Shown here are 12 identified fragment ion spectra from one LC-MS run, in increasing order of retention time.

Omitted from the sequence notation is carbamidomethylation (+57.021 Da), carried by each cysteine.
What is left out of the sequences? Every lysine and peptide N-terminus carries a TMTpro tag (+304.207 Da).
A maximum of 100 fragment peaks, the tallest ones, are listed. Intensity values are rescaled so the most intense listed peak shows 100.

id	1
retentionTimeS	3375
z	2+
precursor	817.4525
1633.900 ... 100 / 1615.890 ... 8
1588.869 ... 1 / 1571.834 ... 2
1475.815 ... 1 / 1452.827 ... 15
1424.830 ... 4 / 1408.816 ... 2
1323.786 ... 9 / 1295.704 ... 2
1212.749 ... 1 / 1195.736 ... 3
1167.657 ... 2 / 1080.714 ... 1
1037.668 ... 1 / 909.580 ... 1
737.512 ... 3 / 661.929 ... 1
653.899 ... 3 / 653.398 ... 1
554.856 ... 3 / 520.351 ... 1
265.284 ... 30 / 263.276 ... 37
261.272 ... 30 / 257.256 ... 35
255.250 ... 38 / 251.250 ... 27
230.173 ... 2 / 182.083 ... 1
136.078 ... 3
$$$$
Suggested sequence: KATQASQEY
Conf.: fairly confident
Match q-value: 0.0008
Peaks accounted for:
182.083: y1
737.512: b1
1037.668: b4
554.856: b5 2+
1195.736: b6
1323.786: b7
1452.827: b8
653.398: b7-H2O 2+
653.899: b7-NH3 2+
136.078: Y immonium

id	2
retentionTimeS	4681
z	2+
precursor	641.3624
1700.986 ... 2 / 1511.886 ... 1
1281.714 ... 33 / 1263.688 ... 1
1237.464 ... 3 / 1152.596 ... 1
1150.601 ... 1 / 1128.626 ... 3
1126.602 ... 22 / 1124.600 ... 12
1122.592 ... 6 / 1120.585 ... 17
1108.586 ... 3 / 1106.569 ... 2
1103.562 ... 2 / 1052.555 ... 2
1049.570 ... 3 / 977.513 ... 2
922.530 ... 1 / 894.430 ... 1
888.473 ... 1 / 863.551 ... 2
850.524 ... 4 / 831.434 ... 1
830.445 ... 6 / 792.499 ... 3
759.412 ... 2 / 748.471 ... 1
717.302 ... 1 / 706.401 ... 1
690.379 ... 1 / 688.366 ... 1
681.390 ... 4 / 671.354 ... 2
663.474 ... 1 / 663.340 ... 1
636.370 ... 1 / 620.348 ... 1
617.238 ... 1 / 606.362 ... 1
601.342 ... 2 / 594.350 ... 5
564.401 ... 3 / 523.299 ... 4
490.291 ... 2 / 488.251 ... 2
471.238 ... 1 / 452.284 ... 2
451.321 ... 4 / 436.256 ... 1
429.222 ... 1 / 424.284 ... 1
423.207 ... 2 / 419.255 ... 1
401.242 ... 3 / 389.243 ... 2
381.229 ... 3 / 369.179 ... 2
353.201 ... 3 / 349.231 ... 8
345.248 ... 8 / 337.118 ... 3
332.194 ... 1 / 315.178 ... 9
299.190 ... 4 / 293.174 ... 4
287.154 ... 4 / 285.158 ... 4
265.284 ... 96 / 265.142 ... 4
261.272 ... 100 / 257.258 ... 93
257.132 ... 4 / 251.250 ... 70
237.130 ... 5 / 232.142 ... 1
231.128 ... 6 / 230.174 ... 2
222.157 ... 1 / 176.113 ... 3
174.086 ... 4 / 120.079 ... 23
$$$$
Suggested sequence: FAASLGAQGR
Conf.: fairly confident
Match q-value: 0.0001
Peaks accounted for:
232.142: y2
488.251: y5
601.342: y6
688.366: y7
759.412: y8
830.445: y9
452.284: b1
594.350: b3
681.390: b4
922.530: b7
471.238: y5-NH3
671.354: y7-NH3
424.284: a1
1281.714: p
120.079: F immonium

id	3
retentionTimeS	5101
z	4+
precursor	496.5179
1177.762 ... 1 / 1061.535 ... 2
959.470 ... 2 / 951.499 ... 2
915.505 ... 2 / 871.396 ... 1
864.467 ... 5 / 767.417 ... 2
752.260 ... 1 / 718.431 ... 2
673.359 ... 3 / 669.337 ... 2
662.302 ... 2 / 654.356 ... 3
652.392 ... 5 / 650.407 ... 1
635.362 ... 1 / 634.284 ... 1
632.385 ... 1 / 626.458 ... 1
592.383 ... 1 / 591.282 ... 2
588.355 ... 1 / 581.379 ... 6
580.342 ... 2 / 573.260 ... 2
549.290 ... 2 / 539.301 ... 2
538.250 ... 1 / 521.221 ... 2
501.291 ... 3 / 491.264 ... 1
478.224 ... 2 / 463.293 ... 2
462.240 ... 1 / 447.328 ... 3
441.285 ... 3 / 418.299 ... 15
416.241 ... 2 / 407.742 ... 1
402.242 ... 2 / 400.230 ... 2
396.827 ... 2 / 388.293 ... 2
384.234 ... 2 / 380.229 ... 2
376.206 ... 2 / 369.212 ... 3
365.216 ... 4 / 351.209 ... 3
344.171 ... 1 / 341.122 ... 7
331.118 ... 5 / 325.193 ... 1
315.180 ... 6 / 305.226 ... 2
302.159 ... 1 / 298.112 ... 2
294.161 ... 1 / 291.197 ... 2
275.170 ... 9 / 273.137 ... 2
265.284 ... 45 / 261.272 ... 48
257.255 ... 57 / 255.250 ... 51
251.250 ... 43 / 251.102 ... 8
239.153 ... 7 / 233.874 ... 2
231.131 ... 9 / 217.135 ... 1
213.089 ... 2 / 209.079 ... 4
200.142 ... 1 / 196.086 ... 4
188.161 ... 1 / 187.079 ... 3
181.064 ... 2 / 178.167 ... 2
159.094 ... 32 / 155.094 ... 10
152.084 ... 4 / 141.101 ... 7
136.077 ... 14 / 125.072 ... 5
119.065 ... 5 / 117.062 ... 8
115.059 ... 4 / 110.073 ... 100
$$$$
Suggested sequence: LYHWQSPDIHQVR
Conf.: confident
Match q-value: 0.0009
Peaks accounted for:
402.242: y3
539.301: y4
652.392: y5
767.417: y6
864.467: y7
951.499: y8
418.299: b1
718.431: b3
384.234: y3-H2O
635.362: y5-NH3
1061.535: y9-H2O
110.073: H immonium
136.077: Y immonium
159.094: W immonium

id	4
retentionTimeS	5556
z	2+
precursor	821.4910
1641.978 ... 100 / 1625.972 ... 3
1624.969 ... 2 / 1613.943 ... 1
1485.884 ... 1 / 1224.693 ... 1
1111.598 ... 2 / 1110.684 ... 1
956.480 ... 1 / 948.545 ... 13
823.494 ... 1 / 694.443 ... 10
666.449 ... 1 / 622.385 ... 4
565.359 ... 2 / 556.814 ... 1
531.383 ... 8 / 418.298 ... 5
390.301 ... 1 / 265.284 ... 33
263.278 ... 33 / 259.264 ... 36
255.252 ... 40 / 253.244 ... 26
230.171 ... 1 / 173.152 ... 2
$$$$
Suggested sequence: ILYPTQGGGK
Conf.: fairly confident
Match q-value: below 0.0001
Peaks accounted for:
565.359: y3
622.385: y4
948.545: y7
1111.598: y8
1224.693: y9
418.298: b1
531.383: b2
694.443: b3
390.301: a1
666.449: a3
1641.978: p

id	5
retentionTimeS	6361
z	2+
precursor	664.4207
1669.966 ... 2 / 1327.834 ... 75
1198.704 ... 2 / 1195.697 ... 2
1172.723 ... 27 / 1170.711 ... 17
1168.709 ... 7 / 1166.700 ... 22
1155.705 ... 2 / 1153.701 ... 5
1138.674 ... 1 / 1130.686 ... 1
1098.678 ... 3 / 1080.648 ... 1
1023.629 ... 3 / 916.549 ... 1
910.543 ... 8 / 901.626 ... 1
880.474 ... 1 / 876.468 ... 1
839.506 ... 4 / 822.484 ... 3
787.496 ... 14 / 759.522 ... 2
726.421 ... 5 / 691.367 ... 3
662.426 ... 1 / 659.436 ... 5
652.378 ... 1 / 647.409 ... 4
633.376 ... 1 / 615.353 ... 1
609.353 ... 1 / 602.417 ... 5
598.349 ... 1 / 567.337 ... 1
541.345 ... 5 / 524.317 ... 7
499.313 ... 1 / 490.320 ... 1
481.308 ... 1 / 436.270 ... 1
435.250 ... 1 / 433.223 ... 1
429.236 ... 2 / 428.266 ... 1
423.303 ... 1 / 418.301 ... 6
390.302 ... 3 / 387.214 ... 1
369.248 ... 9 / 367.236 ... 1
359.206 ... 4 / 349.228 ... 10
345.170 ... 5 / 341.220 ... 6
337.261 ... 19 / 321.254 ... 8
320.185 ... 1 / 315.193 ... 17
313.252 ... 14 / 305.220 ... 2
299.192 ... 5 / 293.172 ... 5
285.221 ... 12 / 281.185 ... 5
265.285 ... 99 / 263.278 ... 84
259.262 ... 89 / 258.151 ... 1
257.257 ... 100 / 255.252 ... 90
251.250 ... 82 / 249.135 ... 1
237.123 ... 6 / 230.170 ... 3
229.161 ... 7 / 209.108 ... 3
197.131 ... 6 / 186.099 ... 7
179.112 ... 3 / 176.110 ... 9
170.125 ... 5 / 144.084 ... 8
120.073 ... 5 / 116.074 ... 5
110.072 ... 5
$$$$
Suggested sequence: LALGQPVGLR
Conf.: fairly confident
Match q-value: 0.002
Peaks accounted for:
541.345: y5
726.421: y7
839.506: y8
910.543: y9
418.301: b1
602.417: b3
659.436: b4
787.496: b5
524.317: y5-NH3
652.378: y6-NH3
822.484: y8-NH3
390.302: a1
1327.834: p

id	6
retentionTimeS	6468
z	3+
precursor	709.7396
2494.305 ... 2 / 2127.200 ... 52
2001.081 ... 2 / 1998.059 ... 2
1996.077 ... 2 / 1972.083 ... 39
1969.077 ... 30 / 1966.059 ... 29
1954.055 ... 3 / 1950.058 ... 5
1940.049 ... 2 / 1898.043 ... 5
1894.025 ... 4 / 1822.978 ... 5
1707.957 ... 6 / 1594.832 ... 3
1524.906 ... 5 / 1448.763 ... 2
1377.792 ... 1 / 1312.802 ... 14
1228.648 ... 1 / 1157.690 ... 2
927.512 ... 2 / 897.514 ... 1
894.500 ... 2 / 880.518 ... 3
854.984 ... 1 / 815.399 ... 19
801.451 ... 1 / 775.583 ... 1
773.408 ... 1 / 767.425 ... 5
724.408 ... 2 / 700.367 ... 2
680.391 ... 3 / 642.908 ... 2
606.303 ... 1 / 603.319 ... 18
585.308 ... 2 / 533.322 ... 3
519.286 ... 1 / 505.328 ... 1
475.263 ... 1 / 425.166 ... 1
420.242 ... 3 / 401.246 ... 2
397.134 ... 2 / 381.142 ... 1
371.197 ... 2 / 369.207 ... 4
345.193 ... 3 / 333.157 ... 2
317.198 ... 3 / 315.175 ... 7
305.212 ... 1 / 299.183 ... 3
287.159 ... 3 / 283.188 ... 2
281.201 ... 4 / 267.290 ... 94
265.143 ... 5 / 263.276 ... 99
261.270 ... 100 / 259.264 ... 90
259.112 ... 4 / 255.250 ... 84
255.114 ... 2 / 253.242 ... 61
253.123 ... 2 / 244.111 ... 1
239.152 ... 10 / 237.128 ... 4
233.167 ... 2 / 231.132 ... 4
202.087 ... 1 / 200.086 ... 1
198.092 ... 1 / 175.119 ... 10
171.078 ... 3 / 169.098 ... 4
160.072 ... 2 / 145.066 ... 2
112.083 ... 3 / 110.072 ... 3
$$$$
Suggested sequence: DLFSLKPDQSNVR
Conf.: fairly confident
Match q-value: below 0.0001
Peaks accounted for:
175.119: y1
475.263: y4
603.319: y5
815.399: y7
724.408: y10 2+
1707.957: y12
420.242: b1
533.322: b2
680.391: b3
767.425: b4
880.518: b5
1312.802: b6
1524.906: b8
927.512: b11 2+
371.197: y3-NH3
585.308: y5-H2O
505.328: a2
2127.200: p
305.212: whole tag

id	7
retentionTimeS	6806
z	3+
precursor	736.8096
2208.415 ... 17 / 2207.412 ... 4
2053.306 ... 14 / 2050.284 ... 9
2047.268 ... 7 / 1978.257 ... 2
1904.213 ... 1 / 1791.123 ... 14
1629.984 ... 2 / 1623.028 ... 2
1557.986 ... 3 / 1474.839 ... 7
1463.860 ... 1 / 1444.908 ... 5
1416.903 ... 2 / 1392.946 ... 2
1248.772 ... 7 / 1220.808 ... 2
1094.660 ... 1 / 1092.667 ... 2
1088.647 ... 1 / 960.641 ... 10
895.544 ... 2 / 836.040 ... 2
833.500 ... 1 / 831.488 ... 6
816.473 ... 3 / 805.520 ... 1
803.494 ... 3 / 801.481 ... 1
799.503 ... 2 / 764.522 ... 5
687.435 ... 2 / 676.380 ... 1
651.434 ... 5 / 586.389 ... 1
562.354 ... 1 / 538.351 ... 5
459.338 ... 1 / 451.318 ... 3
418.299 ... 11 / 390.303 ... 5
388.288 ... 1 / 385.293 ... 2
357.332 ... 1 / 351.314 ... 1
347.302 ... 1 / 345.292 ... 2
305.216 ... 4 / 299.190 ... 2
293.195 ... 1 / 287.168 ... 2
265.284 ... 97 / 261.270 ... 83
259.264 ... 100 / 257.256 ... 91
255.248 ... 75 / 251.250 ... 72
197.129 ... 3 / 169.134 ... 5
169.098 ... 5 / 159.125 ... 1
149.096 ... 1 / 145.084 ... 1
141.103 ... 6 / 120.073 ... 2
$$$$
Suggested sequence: LPATEKPVLLSK
Conf.: fairly confident
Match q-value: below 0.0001
Peaks accounted for:
451.318: y1
538.351: y2
651.434: y3
764.522: y4
960.641: y6
1392.946: y7
1623.028: y9
1791.123: y11
418.299: b1
586.389: b3
687.435: b4
816.473: b5
1248.772: b6
1444.908: b8
1557.986: b9
836.040: b10 2+
390.303: a1
1416.903: a8
2208.415: p
305.216: whole tag

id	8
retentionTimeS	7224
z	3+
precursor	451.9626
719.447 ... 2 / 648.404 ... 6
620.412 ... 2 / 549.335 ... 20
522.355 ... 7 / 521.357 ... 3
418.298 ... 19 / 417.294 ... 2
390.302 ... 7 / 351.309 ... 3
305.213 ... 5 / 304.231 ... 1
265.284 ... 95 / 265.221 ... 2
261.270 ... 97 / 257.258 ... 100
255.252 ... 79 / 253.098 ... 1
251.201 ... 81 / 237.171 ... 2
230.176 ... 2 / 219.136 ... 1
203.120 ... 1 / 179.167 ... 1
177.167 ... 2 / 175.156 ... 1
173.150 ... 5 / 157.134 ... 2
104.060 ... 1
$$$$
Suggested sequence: LMVALAK
Conf.: fairly confident
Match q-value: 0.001
Peaks accounted for:
522.355: y2
418.298: b1
549.335: b2
648.404: b3
719.447: b4
390.302: a1
620.412: a3
305.213: whole tag

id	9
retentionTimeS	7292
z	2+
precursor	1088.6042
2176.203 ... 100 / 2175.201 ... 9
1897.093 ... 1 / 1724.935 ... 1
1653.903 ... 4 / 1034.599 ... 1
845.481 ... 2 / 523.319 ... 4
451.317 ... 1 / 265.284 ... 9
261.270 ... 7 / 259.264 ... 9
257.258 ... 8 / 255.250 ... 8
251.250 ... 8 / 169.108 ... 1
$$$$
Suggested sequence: FAPPQPAEPWNSVK
Conf.: fairly confident
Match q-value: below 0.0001
Peaks accounted for:
451.317: y1
1034.599: y6
1653.903: y12
1724.935: y13
523.319: b2
845.481: b5
2176.203: p

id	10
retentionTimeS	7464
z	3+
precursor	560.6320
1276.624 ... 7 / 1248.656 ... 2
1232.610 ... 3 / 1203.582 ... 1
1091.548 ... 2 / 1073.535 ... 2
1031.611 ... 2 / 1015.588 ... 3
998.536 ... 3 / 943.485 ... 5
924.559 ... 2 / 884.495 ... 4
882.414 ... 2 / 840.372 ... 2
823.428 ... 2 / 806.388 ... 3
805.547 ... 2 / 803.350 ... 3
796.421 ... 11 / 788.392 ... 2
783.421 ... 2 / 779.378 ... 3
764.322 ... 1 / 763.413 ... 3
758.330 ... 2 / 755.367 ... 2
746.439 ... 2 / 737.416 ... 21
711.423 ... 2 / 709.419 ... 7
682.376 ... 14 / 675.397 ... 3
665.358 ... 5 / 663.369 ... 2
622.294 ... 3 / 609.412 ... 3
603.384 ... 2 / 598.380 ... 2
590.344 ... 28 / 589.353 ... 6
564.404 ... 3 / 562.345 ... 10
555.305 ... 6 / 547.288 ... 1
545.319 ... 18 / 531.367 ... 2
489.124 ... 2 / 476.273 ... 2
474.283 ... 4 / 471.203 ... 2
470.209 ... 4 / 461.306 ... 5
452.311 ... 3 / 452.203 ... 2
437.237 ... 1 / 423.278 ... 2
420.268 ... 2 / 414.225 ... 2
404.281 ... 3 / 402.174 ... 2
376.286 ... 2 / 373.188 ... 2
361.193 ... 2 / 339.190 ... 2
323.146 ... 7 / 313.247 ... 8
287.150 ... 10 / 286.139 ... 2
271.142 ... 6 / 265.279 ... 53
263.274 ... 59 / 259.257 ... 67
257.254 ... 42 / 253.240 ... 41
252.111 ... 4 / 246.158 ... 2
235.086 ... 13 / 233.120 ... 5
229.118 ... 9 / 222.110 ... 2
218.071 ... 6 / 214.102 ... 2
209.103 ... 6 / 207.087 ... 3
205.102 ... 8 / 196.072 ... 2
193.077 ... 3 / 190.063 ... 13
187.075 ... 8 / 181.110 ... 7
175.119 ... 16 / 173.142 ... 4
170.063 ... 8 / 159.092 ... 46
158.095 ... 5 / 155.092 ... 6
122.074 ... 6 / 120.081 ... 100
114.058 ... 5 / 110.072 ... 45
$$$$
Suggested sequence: VGEFFNHAIWR
Conf.: fairly confident
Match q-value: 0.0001
Peaks accounted for:
175.119: y1
361.193: y2
474.283: y3
545.319: y4
682.376: y5
796.421: y6
943.485: y7
1276.624: y10
404.281: b1
461.306: b2
590.344: b3
737.416: b4
884.495: b5
998.536: b6
158.095: y1-NH3
665.358: y5-NH3
1073.535: y8-NH3
376.286: a1
562.345: a3
709.419: a4
181.110: internal-HA-CO
209.103: internal-HA
252.111: internal-NH
323.146: internal-NHA
110.072: H immonium
120.081: F immonium
159.092: W immonium

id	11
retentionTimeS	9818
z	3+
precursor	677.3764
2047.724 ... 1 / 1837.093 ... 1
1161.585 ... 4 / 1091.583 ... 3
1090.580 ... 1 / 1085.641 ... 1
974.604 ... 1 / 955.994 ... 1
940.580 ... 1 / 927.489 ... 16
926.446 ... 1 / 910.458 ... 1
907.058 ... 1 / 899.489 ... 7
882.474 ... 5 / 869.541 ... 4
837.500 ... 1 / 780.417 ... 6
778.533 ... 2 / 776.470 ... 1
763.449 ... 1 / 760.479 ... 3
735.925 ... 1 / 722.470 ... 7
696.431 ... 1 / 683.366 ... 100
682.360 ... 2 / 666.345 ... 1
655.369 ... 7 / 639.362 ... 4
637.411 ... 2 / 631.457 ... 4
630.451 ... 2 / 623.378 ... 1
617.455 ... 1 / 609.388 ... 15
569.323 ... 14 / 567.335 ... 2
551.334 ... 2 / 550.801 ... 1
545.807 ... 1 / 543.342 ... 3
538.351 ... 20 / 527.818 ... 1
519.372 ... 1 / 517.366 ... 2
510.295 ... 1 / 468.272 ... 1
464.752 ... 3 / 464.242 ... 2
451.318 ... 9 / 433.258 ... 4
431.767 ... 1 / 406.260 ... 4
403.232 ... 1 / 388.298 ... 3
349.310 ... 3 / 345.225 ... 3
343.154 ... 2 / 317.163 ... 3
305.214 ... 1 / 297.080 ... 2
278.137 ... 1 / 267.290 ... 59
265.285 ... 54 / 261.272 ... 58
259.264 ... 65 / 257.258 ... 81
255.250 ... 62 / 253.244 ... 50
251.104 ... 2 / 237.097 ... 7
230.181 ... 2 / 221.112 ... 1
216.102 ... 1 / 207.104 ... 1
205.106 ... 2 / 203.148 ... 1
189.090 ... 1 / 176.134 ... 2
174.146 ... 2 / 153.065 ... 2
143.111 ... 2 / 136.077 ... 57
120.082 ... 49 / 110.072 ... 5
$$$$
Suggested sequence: TYNPFYAFLASK
Conf.: confident
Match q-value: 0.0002
Peaks accounted for:
451.318: y1
538.351: y2
609.388: y3
722.470: y4
869.541: y5
940.580: y6
406.260: b1
569.323: b2
683.366: b3
780.417: b4
927.489: b5
1161.585: b7
666.345: b3-NH3
910.458: b5-NH3
655.369: a3
899.489: a5
403.232: internal-AFLA
120.082: F immonium
136.077: Y immonium
305.214: whole tag

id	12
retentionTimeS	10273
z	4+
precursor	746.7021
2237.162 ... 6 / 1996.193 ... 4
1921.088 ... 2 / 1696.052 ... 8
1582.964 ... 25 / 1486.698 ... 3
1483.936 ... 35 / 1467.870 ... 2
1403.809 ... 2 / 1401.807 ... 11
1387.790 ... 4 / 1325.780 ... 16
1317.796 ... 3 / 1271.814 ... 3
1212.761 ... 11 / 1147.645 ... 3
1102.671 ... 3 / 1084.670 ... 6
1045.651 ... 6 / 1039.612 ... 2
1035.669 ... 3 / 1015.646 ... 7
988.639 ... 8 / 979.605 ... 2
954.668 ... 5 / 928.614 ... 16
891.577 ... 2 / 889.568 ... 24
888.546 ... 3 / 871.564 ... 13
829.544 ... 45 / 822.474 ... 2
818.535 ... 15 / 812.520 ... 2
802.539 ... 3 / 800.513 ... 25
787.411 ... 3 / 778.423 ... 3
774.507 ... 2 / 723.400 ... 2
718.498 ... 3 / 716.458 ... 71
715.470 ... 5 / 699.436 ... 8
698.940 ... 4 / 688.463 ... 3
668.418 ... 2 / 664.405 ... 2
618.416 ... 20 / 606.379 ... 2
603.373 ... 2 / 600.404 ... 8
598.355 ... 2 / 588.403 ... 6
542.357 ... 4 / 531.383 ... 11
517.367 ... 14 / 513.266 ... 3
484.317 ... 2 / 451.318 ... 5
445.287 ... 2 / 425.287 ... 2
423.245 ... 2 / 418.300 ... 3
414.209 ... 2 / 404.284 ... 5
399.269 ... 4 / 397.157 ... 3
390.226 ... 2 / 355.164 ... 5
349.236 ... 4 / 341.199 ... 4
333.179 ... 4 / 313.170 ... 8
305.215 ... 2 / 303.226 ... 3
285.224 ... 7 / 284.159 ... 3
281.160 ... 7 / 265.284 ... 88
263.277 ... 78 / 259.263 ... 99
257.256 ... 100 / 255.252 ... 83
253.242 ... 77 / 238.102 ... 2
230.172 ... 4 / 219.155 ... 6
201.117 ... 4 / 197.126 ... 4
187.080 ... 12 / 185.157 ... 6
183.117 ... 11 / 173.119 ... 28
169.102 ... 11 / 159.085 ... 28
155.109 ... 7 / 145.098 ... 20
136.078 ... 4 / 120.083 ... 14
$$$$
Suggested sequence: VLTVTAVGENLVSALEEAKK
Conf.: confident
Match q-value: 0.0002
Peaks accounted for:
451.318: y1
954.668: y3
542.357: y4 2+
1212.761: y5
698.940: y7 2+
1582.964: y9
1696.052: y10
1996.193: y13
404.284: b1
517.367: b2
618.416: b3
818.535: b5
889.568: b6
988.639: b7
1045.651: b8
598.355: y5-NH3 2+
1039.612: y14-NH3 2+
600.404: b3-H2O
800.513: b5-H2O
871.564: b6-H2O
305.215: whole tag

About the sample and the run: The sample was prepared from Cricetulus griseus. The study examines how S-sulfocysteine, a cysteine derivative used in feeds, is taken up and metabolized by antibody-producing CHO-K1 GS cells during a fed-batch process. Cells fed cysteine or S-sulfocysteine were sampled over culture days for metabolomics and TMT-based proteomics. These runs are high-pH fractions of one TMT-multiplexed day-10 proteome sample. Enzymatic digestion was performed using trypsin. Recorded on timsTOF Pro.